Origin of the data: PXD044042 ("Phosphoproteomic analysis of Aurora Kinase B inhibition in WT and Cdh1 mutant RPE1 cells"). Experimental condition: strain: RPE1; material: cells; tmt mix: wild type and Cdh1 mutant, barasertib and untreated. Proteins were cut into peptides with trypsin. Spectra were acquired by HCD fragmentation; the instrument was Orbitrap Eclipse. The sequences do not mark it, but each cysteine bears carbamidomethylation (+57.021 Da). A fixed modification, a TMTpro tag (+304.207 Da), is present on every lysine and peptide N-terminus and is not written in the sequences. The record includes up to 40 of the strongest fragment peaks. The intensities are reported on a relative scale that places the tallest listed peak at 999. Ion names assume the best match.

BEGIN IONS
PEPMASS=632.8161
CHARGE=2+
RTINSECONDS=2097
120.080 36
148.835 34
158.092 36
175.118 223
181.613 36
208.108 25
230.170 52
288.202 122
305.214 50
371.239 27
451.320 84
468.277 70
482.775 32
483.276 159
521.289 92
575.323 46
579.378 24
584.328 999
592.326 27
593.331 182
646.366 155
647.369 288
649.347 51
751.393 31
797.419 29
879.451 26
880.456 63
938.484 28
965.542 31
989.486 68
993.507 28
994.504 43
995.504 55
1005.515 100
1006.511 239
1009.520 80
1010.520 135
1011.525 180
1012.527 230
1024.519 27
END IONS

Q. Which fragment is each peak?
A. 175.118 is y1+ +R, 288.202 is y2+ +L, 521.289 is b2+ +TD, 592.326 is b3+ +A, 649.347 is b4+ +G, 158.092 is y1-NH3+, 371.239 is y3-H3PO4+, 646.366 is y6-H3PO4+, 879.451 is b6-H3PO4+, 120.080 is imm. F, 305.214 is intact tag

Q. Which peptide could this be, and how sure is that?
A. TDAGFT[Phospho]LR
Probability: 0.99

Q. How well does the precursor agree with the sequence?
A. The deviation from the calculated m/z of 632.8165 is -0.7 ppm.